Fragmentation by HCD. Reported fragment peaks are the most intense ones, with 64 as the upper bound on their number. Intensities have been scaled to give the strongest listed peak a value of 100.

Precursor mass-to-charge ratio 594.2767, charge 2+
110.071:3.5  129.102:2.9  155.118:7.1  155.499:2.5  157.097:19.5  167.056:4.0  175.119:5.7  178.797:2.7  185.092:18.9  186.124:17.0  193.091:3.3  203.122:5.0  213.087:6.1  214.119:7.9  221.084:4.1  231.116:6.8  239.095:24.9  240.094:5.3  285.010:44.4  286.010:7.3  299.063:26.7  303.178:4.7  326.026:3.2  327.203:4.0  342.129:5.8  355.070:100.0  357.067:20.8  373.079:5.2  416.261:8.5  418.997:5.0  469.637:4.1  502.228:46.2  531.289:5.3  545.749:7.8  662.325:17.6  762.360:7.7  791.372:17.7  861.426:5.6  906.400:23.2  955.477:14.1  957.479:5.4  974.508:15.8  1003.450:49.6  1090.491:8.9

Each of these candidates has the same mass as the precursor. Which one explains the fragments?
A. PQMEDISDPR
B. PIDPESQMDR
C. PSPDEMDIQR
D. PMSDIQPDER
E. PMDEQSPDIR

Best fit: C
A count of matched b and y ions gives 3 for A, 3 for B, 12 for C, 3 for D and 3 for E.

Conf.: 0.99
Fragment annotation:
157.097  a2
175.119  y1
185.092  b2
303.178  y2
342.129  internal PDE
416.261  y3
502.228  y8++
531.289  y4
545.749  y9++
662.325  y5
791.372  y6
906.400  y7
1003.450  y8
1090.491  y9